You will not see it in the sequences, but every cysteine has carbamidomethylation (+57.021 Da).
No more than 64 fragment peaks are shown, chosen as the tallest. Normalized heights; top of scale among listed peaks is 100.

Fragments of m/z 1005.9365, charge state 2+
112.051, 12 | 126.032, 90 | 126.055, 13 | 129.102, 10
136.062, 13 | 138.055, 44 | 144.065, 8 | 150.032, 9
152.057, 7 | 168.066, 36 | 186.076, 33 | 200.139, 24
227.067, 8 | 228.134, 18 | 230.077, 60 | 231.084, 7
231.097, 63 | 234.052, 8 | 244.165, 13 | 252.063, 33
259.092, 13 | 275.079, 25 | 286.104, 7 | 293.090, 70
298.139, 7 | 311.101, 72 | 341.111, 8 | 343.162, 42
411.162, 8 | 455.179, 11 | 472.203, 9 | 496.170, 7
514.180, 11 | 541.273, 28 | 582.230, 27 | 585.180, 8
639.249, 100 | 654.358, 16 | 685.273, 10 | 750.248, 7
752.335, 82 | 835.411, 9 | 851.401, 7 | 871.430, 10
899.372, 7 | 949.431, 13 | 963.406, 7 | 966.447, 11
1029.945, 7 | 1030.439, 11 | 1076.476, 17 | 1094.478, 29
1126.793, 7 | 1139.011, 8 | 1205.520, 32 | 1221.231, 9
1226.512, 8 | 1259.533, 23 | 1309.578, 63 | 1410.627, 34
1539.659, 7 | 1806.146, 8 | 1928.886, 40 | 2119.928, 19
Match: DNLEETSQENVLGGNS[Phospho]PK [99%]
Modified residues: phosphorylation on S16
Monoisotopic mass: 2009.8579 Da
Matched intensity: 52%
Observed mass: 2009.858 Da
What each peak is:
129.10	y1-H2O
200.14	int NL-CO
228.13	int NL
230.08	b2
231.10	int ET
244.17	y2
259.09	int EE
343.16	b3
411.16	y3
455.18	b4-NH3
472.20	b4
541.27	y6-H3PO4
582.23	y5
639.25	y6
654.36	y7-H3PO4
685.27	b6-NH3
752.34	y7
851.40	y8
899.37	b8-H2O
1076.48	y10-H2O
1094.48	y10
1205.52	y11-NH3
1259.53	b11
1309.58	y12
1410.63	y13
1539.66	y14

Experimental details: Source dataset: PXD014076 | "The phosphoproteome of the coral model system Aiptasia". Taxonomy: Exaiptasia diaphana. Phosphoproteomics of the sea anemone Aiptasia comparing aposymbiotic (symbiont-free) and symbiotic anemones. Recorded for this sample: material: whole anemones; extract: TiO2 phosphopeptide enrichment after high pH fractionation. The peptides come from proteins digested with trypsin. Fragment peaks have been charge-reduced to 1+ wherever their charge could be determined.